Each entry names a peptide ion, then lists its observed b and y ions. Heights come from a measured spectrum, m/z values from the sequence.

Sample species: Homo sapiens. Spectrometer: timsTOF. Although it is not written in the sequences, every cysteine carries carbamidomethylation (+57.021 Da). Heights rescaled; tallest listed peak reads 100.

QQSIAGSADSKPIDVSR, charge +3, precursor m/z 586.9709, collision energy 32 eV
257.12   7% <b2>
343.70   21% <y6^2+>
344.16   20% <b3>
361.22   17% <y3>
407.74   25% <y7^2+>
451.26   18% <y8^2+>
476.25   19% <y4>
508.77   21% <y9^2+>
544.29   25% <y10^2+>
585.30   11% <b6>
587.81   23% <y11^2+>
589.33   15% <y5>
616.32   27% <y12^2+>
651.84   49% <y13^2+>
686.38   100% <y6>
708.38   22% <y14^2+>
743.37   26% <b8>
751.89   23% <y15^2+>
814.48   23% <y7>
815.92   14% <y16^2+>
901.51   31% <y8>
945.43   7% <b10>
1016.54   22% <y9>
1087.57   7% <y10>
1302.66   18% <y13>

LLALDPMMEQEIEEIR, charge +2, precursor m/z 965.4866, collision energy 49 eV
288.20   82% <y2>
298.21   65% <b3>
411.30   100% <b4>
417.25   57% <y3>
526.32   67% <b5>
659.37   75% <y5>
754.42   45% <b7>
788.41   40% <y6>
916.47   75% <y7>
1045.52   54% <y8>
1703.80   37% <y14>

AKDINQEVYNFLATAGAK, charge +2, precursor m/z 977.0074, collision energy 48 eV
275.17   32% <y3>
315.17   42% <b3>
428.25   54% <b4>
447.26   38% <y5>
518.29   65% <y6>
542.29   34% <b5>
631.38   100% <y7>
670.35   49% <b6>
778.45   19% <y8>
799.39   45% <b7>
892.49   25% <y9>
898.46   80% <b8>
1055.55   27% <y10>
1154.62   6% <y11>
1175.57   29% <b10>
1283.66   35% <y12>
1411.72   46% <y13>
1525.76   52% <y14>

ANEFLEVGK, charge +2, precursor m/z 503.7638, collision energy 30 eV
303.20   100% <y3>
432.25   49% <y4>
545.33   56% <y5>
692.40   68% <y6>
821.44   19% <y7>
860.41   34% <b8>
935.48   29% <y8>

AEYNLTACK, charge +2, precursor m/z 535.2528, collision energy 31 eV
307.14   52% <y2>
364.15   36% <b3>
378.18   100% <y3>
478.19   68% <b4>
479.23   20% <y4>
592.31   52% <y5>
706.36   31% <y6>
869.42   78% <y7>
998.46   35% <y8>

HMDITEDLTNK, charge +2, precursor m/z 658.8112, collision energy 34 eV
269.11   62% <b2>
362.20   79% <y3>
384.13   88% <b3>
475.29   46% <y4>
497.22   59% <b4>
590.31   56% <y5>
598.27   53% <b5>
719.36   45% <y6>
727.31   33% <b6>
820.40   38% <y7>
842.33   62% <b7>
933.49   100% <y8>
955.42   43% <b8>
1048.52   91% <y9>
1056.47   30% <b9>
1179.56   25% <y10>

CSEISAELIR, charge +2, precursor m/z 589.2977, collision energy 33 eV
288.20   10% <y2>
377.11   100% <b3>
401.29   46% <y3>
530.33   79% <y4>
577.23   82% <b5>
601.37   38% <y5>
688.40   63% <y6>
801.48   39% <y7>
930.53   51% <y8>
1017.56   94% <y9>